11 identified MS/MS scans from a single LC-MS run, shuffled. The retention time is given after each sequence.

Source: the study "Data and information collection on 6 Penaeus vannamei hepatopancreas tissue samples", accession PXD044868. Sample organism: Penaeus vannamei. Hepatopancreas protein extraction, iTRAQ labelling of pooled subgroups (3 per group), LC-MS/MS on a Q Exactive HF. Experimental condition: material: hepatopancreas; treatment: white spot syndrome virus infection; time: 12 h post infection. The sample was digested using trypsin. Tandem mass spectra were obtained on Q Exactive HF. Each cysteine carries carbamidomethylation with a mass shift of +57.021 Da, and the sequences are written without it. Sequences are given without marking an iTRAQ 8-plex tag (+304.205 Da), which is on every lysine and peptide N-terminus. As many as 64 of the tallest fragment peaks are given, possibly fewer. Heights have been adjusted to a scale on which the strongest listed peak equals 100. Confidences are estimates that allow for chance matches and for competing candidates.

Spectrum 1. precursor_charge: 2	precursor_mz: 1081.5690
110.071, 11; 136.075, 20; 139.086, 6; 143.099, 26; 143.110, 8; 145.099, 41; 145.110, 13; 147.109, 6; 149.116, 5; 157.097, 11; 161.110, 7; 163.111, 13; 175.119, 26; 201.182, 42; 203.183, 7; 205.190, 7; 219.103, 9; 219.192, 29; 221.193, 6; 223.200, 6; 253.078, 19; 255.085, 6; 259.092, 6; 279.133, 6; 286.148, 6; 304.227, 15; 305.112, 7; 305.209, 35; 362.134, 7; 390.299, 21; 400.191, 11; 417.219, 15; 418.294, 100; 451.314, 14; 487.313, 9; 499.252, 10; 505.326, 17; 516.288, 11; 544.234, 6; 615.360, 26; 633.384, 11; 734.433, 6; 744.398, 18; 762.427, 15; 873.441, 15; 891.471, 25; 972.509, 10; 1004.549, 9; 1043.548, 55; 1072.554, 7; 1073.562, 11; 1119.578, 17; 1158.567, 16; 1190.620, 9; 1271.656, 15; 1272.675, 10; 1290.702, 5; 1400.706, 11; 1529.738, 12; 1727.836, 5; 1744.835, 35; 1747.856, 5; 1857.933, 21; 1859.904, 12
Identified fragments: 418.294 b1, 1043.548 y9, 1744.835 y15, 175.119 y1, 615.360 y5, 891.471 b5, 390.299 a1, 744.398 y6, 505.326 b2, 1119.578 b7, 1158.567 y10, 873.441 y7, 417.219 y3, 1271.656 y11, 762.427 b4, 1529.738 y13, 1400.706 y12, 400.191 y3-NH3, 633.384 b3, 516.288 y4, 1272.675 b9-NH3, 972.509 y8, 487.313 b2-H2O, 1004.549 b6, 1190.620 b8, 1072.554 precursor-H2O++, 286.148 y2-NH3, 734.433 a4, 259.092 EE internal
Possible identities:
1. ISQEEIDAVEEVVNQR (firm, 99%)
RT (min): 54.1

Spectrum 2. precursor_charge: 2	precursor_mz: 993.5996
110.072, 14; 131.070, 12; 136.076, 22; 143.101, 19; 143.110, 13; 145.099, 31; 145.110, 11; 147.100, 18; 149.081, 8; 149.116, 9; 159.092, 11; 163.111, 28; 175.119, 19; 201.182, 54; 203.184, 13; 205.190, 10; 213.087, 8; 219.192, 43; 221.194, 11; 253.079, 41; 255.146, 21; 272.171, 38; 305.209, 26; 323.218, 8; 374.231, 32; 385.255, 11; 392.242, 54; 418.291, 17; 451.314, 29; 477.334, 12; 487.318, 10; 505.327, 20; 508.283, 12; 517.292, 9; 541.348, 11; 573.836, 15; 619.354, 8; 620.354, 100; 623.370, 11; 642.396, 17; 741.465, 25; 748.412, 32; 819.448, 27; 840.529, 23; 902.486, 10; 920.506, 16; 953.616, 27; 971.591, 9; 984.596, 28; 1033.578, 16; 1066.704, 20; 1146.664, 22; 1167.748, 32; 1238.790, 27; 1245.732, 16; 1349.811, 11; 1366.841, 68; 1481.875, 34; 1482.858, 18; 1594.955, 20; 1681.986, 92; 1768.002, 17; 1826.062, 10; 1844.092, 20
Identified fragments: 620.354 b3, 1366.841 y13, 392.242 b1, 272.171 y2, 1481.875 y14, 1167.748 y11, 748.412 b4, 984.596 precursor-H2O++, 1238.790 y12, 819.448 b5, 953.616 y9, 741.465 y7, 840.529 y8, 1146.664 b8, 255.146 y2-NH3, 505.327 b2, 1594.955 y15, 1066.704 y10, 175.119 y1, 642.396 y6, 920.506 b6, 1245.732 b9, 1033.578 b7, 477.334 a2, 1349.811 y13-NH3, 385.255 y3, 541.348 y5, 902.486 b6-H2O, 487.318 b2-H2O
Possible identities:
1. SLDQATLLVVTGVIPR (firm, 99%)
RT (min): 55.5

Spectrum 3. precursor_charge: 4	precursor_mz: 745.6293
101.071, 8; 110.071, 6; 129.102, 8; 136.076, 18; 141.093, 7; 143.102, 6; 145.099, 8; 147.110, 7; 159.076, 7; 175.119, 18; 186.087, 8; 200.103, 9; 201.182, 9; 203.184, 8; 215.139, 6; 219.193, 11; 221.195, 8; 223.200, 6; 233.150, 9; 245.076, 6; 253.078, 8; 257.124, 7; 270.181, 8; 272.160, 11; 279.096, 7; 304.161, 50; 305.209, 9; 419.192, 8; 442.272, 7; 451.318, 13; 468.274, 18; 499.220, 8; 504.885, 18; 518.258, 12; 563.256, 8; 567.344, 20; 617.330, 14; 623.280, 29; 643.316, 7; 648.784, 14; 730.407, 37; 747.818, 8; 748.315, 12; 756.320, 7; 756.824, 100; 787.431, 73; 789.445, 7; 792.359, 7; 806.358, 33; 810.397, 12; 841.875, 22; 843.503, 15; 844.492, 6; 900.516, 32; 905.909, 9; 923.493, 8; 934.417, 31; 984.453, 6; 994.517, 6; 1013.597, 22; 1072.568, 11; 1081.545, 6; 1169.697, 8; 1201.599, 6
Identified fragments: 756.824 b11++, 787.431 y7, 304.161 y2, 730.407 y6, 806.358 b12++, 900.516 y8, 934.417 b15++, 623.280 b15+++, 841.875 b13++, 1013.597 y9, 175.119 y1, 504.885 b11+++, 648.784 b9++, 617.330 y5, 518.258 y4, 748.315 b11-NH3++, 905.909 b14++, 200.103 AQ internal, 1169.697 y11, 747.818 b11-H2O++, 419.192 y3, 499.220 b5++, 563.256 b7++, 101.071 immonium Q, 270.181 GVL internal, 186.087 QG internal, 257.124 AQG internal, 442.272 b1, 110.071 immonium H, 245.076 DE internal
Possible identities:
1. HCHEEGAGNTDVAQGVLLGLVVDER (firm, 99%)
RT (min): 48.6

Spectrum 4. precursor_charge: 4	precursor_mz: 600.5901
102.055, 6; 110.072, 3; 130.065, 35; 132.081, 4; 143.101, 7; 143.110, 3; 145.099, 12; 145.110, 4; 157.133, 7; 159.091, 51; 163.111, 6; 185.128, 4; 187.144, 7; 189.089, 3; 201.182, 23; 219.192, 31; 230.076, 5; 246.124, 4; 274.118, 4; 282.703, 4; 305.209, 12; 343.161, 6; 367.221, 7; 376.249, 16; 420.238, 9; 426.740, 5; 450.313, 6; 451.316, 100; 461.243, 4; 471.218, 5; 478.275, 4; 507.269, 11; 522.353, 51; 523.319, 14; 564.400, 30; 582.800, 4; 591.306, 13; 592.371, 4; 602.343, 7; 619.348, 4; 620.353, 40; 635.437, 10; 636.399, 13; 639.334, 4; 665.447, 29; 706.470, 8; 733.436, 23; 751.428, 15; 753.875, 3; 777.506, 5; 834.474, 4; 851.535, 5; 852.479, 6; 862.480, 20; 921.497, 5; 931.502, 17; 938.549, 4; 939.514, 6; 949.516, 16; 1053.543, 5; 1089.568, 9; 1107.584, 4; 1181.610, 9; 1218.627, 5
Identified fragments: 451.316 y1, 522.353 y2, 376.249 b1, 751.428 b4, 523.319 b2, 636.399 b3, 305.209 cleaved tag, 635.437 y3, 1181.610 b8, 706.470 y4, 852.479 b5, 343.161 IGGD internal, 939.514 b6, 1053.543 b7, 777.506 y5, 230.076 GGD internal, 921.497 b6-H2O, 834.474 b5-H2O
Possible identities:
1. AFLDTSNQIGGDVAAIAK (firm, 99%)
RT (min): 49.8

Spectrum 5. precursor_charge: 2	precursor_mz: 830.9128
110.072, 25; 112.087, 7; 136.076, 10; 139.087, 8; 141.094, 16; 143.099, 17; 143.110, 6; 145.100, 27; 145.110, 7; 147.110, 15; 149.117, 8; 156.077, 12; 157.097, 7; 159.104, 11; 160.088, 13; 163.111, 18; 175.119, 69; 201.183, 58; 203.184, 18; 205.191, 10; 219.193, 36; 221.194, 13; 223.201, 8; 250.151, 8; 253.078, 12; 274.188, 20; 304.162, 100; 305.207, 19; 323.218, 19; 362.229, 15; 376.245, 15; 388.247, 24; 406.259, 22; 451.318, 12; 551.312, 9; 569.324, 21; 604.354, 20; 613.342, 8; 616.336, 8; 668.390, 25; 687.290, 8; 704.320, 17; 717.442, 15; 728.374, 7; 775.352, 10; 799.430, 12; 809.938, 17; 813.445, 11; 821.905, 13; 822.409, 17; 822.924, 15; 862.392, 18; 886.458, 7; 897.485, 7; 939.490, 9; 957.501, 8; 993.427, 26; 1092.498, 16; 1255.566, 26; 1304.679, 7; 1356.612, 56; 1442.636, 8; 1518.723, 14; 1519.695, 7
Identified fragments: 304.162 y2, 175.119 y1, 993.427 y9, 1255.566 y11, 668.390 b3, 406.259 b1, 569.324 b2, 862.392 y8, 822.409 precursor-NH3++, 704.320 y6, 1092.498 y10, 821.905 precursor-H2O++, 799.430 b4, 136.076 immonium Y, 775.352 y7, 939.490 b6-H2O, 551.312 b2-H2O, 957.501 b6, 687.290 y6-NH3, 886.458 b5, 112.087 immonium R-NH3
Possible identities:
1. TYVMSAPTSDER (firm, 99%)
RT (min): 30.4

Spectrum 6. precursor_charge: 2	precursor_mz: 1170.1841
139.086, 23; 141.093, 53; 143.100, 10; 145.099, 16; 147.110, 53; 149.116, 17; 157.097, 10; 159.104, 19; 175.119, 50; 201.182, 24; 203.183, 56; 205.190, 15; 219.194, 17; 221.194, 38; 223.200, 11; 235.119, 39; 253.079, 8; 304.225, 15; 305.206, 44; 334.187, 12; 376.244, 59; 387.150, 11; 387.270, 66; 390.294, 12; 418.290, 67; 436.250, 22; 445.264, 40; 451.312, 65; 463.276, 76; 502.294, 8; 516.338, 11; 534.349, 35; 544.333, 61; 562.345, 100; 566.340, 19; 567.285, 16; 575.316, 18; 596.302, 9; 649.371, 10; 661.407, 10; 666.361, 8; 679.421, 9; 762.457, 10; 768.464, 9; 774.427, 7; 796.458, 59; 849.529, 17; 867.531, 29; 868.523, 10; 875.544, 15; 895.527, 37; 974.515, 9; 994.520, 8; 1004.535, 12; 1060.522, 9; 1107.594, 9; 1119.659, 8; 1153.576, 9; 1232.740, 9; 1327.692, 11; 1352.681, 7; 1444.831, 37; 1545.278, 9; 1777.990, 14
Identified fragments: 562.345 b3, 463.276 b2, 451.312 y1, 544.333 b3-H2O, 376.244 b1, 796.458 b5, 445.264 b2-H2O, 235.119 PH internal, 895.527 b6, 1444.831 y11, 534.349 a3, 867.531 a6, 566.340 y2, 849.529 y5, 1777.990 y14, 334.187 VPH internal, 157.097 VG internal, 661.407 y3-H2O, 1107.594 b8, 679.421 y3, 1232.740 y9, 768.464 a5, 596.302 PDLGNV internal, 1119.659 y8, 774.427 b13++
Possible identities:
1. ASVPHVPDLGNVGLLDK (firm, 99%)
RT (min): 46.5

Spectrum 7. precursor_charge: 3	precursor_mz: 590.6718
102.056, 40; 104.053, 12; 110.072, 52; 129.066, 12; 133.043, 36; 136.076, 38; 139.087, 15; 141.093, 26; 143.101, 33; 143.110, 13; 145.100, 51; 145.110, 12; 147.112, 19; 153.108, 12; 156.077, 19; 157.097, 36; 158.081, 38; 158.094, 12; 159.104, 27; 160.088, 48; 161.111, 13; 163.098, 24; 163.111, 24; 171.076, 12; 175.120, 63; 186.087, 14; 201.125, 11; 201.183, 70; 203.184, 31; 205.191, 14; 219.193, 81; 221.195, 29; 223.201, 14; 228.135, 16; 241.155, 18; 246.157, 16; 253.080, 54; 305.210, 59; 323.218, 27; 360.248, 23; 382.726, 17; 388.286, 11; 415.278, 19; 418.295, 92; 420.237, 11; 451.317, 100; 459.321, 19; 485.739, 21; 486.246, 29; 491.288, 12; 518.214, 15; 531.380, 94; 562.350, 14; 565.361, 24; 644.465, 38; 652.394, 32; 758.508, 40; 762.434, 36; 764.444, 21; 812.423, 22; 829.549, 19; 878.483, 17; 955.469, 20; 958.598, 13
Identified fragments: 451.317 y1, 531.380 b2, 418.295 b1, 305.210 cleaved tag, 102.056 immonium E, 758.508 b4, 644.465 b3, 133.043 immonium C(cam), 652.394 y3, 565.361 y2, 812.423 y4, 829.549 b5
Possible identities:
1. ILINAECSNK (firm, 99%)
RT (min): 35.9

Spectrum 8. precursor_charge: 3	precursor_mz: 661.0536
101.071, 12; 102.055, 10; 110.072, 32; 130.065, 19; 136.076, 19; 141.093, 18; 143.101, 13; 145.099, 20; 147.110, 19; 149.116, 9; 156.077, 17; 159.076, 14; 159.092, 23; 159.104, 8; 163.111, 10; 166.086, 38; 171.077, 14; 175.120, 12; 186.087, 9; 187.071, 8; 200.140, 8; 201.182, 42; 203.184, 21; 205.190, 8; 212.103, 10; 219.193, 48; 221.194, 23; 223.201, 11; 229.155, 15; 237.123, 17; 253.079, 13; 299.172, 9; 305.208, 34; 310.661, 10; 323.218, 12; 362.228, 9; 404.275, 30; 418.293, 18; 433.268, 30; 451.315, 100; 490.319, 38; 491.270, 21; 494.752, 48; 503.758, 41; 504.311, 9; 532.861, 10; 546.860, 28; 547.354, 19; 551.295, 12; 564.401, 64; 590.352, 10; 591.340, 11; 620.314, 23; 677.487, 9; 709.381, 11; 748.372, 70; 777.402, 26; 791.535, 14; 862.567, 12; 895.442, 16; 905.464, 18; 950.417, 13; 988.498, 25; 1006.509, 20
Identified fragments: 451.315 y1, 564.401 y2, 433.268 b1, 777.402 b5, 988.498 b7-H2O, 1006.509 b7, 905.464 b6, 791.535 y4, 862.567 y5, 101.071 immonium Q, 591.340 b3, 102.055 immonium E, 299.172 LAN internal, 677.487 y3, 504.311 b2
Possible identities:
1. QASGEQTLANLIK (firm, 99%)
RT (min): 43.6

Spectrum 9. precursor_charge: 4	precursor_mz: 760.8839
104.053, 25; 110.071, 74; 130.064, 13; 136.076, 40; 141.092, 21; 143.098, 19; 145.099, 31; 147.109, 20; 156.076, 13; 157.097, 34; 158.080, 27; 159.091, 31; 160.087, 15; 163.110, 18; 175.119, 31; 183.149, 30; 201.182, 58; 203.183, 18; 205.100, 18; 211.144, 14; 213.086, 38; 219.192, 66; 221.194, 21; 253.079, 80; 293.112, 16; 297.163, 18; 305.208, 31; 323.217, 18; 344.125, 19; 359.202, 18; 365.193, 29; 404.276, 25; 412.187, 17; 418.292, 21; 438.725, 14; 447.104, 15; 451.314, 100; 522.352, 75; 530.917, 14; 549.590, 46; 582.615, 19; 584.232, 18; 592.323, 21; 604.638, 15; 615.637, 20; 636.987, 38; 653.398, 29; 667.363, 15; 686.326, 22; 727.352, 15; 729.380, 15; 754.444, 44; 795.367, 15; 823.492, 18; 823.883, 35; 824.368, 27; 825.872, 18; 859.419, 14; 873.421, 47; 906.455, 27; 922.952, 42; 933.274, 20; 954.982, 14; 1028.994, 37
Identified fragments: 451.314 y1, 522.352 y2, 110.071 immonium H, 873.421 b13++, 549.590 b12+++, 754.444 y4, 922.952 b14++, 213.086 PD internal, 1028.994 b16++, 823.883 b12++, 157.097 GV internal, 159.091 immonium W, 365.193 b4++, 653.398 y3, 104.053 immonium M, 686.326 b16+++, 592.323 b3, 615.637 b14+++, 344.125 PDM internal, 582.615 b13+++, 795.367 b11++, 729.380 b4, 438.725 b5++
Possible identities:
1. TGEHFWGFEGHGVVPDMVTMAK (firm, 99%)
RT (min): 48.7

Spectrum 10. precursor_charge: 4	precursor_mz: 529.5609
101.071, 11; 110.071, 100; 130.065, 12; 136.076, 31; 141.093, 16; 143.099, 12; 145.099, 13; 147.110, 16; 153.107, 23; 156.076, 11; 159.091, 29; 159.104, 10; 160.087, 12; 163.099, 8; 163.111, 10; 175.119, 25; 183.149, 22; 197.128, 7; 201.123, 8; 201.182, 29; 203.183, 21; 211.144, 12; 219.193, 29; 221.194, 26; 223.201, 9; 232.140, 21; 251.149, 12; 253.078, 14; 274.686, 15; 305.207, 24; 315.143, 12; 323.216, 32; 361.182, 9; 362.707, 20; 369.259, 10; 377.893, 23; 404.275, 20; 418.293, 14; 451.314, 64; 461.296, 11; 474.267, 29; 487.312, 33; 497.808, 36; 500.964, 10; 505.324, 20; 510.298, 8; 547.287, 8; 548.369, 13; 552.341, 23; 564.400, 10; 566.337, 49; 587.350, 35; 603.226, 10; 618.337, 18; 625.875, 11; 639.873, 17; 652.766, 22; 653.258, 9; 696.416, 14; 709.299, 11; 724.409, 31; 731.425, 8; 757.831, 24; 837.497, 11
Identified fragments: 110.071 immonium H, 566.337 b5++, 497.808 b4++, 587.350 y5, 724.409 y6, 474.267 y4, 175.119 y1, 377.893 b5+++, 232.140 y2, 362.707 y6++, 639.873 b6++, 696.416 b7++, 837.497 y7, 369.259 b1++, 361.182 y3, 510.298 b8+++
Possible identities:
1. KAGEHFLHLLEGR (firm, 99%)
RT (min): 41.0

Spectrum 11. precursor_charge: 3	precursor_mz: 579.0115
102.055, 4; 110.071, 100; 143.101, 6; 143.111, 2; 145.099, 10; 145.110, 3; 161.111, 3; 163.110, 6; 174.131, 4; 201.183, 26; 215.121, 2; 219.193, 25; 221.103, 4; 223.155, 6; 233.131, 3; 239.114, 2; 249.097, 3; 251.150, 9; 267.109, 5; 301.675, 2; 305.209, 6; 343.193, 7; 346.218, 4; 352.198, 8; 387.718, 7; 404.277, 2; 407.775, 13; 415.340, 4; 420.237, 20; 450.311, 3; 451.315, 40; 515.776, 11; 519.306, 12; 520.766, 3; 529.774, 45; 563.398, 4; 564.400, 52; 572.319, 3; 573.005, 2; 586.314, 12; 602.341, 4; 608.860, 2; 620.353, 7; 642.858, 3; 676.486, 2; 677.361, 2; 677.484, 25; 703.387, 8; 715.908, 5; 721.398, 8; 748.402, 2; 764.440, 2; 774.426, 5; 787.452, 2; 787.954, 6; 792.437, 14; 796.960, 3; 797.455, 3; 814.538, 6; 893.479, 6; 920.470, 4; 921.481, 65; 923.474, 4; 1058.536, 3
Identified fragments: 110.071 immonium H, 921.481 b6, 564.400 y2, 529.774 b7++, 451.315 y1, 677.484 y3, 420.237 b1, 792.437 b5, 407.775 y4++, 586.314 b8++, 519.306 b2, 251.150 HL internal, 721.398 b4, 703.387 b4-H2O, 620.353 b3, 223.155 HL-CO internal, 893.479 a6, 814.538 y4, 305.209 cleaved tag, 774.426 b5-H2O, 267.109 EH internal, 602.341 b3-H2O, 102.055 immonium E, 642.858 b9++, 520.766 b7-H2O++, 1058.536 b7, 249.097 EH-H2O internal, 764.440 a5, 573.005 precursor-H2O+++, 239.114 EH-CO internal, 608.860 y8++
Possible identities:
1. DVTTAEHLLK (firm, 99%)
RT (min): 36.2